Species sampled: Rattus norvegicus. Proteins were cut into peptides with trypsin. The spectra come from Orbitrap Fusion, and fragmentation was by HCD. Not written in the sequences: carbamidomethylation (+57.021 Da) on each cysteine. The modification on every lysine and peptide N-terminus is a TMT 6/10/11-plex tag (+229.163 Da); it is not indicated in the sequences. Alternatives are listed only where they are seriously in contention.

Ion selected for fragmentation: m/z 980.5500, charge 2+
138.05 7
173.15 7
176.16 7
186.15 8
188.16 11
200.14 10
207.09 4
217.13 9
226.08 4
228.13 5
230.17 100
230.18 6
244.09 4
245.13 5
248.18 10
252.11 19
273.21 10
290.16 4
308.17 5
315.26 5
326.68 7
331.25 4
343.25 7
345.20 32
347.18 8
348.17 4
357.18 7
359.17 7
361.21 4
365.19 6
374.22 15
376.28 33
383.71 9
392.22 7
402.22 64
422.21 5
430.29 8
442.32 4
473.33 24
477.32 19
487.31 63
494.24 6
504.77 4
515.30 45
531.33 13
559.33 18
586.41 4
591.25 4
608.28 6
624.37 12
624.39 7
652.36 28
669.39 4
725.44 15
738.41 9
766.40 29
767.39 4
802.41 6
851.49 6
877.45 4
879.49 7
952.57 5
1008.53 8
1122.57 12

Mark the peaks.
200.14 (NL-CO internal) | 226.08 (EN-H2O internal) | 228.13 (NL internal) | 230.17 (tag ion) | 244.09 (EN internal) | 252.11 (HN internal) | 308.17 (GIH internal) | 345.20 (b1) | 357.18 (NLE internal) | 365.19 (IHN internal) | 374.22 (a2) | 376.28 (y1) | 402.22 (b2) | 422.21 (GIHN internal) | 477.32 (y2) | 487.31 (a3) | 494.24 (HNLE internal) | 504.77 (b7++) | 515.30 (b3) | 624.37 (a4) | 624.39 (y3) | 652.36 (b4) | 725.44 (y4) | 738.41 (a5) | 766.40 (b5) | 851.49 (a6) | 879.49 (b6) | 952.57 (y6) | 1008.53 (b7) | 1122.57 (b8)

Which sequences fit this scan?
DGIHNLENITFTK
Probability: 99%
Close rivals: none in contention

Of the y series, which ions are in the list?
y1, y2, y3, y4 and y6.

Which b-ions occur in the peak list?
b1, b2, b3, b4, b5, b6, b7 and b8.